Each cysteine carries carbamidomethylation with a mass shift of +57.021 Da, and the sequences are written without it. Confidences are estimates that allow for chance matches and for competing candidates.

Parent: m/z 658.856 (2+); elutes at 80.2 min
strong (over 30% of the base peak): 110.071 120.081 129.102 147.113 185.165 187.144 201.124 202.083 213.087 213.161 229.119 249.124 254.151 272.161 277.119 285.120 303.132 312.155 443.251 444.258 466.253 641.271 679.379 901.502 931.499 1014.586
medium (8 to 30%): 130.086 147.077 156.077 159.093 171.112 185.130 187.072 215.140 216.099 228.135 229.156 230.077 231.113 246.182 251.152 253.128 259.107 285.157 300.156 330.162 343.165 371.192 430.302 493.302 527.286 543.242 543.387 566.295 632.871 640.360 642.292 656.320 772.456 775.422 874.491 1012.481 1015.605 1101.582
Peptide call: SNTIENDIALVK - 0.99
Mods: none; Formula: C56H97N15O21; Matched intensity: 26%; Backbone bonds with an ion: 8 of 11; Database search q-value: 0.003; Protein: chymotrypsin (ctrb.3, Q561U4); Protein positions: 116-127; Observed mass: 1315.697 Da
Peaks accounted for:
- 147.11: y1
- 246.18: y2
- 430.30: y4
- 543.39: y5
- 772.46: y7
- 901.50: y8
- 1014.59: y9
- 202.08: b2
- 303.13: b3
- 129.10: y1-H2O
- 130.09: y1-NH3
- 229.16: y2-NH3
- 285.12: b3-H2O
- 300.16: internal DIA

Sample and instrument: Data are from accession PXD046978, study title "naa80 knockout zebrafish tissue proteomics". Derived from Danio rerio. The digest was prepared with trypsin. MS2 spectra: HCD, acquired on Orbitrap Exploris 480.